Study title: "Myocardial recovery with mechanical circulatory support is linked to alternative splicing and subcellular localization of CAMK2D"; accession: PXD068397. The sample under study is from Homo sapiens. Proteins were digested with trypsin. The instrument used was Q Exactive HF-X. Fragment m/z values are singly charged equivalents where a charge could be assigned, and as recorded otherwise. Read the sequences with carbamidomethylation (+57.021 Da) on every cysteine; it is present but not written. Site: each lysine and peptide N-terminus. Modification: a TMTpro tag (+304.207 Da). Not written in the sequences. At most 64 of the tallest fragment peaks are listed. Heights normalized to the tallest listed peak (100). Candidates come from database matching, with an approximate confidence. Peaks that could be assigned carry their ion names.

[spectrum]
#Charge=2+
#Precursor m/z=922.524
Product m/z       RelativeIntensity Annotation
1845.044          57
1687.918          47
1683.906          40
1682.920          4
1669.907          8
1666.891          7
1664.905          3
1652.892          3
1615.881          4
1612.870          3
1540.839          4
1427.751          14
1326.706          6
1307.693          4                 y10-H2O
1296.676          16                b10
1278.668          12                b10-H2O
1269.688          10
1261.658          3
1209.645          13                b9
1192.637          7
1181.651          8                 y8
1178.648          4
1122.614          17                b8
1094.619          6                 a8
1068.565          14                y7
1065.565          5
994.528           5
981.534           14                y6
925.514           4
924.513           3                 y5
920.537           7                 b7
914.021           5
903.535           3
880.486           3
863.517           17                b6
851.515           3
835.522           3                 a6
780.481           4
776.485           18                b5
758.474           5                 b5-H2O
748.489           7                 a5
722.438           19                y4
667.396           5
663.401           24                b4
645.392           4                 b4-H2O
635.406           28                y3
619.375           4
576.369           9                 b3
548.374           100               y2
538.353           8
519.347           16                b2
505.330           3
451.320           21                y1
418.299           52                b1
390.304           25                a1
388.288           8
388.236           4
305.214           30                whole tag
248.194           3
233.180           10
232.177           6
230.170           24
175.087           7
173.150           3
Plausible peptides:
  LTGSLSGW[+15.9949]SSPK: fairly confident, 90%
Bond coverage: 11 of 11; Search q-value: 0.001; Taxon: Homo sapiens; Precursor neutral mass: 1843.033 Da